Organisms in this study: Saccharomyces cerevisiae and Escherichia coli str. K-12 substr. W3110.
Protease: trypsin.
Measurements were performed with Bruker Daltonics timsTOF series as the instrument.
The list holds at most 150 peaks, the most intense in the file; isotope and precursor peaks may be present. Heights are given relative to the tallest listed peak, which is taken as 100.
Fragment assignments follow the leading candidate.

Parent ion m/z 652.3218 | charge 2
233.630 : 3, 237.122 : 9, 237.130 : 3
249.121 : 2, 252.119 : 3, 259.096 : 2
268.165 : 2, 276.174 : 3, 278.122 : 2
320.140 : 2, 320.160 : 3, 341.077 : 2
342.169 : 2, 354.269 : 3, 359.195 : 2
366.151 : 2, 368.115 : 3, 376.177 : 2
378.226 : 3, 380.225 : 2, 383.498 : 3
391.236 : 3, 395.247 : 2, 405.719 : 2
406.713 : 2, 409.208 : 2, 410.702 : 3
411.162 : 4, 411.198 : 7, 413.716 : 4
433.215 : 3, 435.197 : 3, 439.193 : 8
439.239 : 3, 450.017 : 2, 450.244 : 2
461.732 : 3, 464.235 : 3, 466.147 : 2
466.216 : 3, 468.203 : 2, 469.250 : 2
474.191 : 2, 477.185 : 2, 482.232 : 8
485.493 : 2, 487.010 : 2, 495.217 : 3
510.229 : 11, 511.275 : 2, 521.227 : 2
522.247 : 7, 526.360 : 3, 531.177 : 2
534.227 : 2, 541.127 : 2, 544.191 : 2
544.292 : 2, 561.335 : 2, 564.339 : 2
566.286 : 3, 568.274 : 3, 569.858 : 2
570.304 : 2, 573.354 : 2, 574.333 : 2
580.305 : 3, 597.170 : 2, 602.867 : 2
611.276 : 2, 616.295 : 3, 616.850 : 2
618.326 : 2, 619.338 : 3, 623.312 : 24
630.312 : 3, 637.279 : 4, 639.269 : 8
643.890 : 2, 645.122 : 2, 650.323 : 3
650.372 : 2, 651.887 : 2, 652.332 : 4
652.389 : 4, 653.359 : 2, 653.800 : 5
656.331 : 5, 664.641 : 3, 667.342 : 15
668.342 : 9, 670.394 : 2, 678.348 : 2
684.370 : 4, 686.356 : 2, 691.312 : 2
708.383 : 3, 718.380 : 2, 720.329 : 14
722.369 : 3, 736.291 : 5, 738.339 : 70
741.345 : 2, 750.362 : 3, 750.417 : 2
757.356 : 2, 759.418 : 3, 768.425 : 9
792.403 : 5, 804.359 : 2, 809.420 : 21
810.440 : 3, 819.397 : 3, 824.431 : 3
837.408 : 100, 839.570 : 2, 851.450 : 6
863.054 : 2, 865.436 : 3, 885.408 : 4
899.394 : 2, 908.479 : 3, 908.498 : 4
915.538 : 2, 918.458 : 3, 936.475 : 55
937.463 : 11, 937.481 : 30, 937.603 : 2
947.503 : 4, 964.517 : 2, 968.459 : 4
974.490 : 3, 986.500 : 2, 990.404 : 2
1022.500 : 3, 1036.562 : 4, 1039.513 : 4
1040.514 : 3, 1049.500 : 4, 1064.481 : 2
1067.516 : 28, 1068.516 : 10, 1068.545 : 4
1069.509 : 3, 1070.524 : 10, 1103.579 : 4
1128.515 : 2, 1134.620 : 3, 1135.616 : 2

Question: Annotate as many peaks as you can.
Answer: y2 237.122 | b4 439.193 | b5 510.229 | b6 623.312 | b7 738.339 | b8 837.408 | b9 936.475 | b10 1067.516 | b7-H2O 720.329 | b8-H2O 819.397 | b9-H2O 918.458 | b10-H2O 1049.500 | a4 411.198 | a5 482.232 | a9 908.479 | a10 1039.513 | internal SDHA 411.162 | b9 13C 937.481 | a10 13C 1040.514 | b10 13C 1068.516

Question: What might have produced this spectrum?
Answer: VSDHALDVVMFA (high)

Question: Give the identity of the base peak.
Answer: At m/z 837.408: b8, corresponding to the first 8 residues (VSDHALDV), charge 1+.

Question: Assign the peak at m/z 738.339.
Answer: The peak at m/z 738.339 is assigned to b7, which represents the first 7 residues (VSDHALD), charge 1+.

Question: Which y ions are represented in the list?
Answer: y2.

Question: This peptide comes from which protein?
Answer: Uronate isomerase (uxaC, Q8XAI7, Escherichia coli), residues 236 to 247.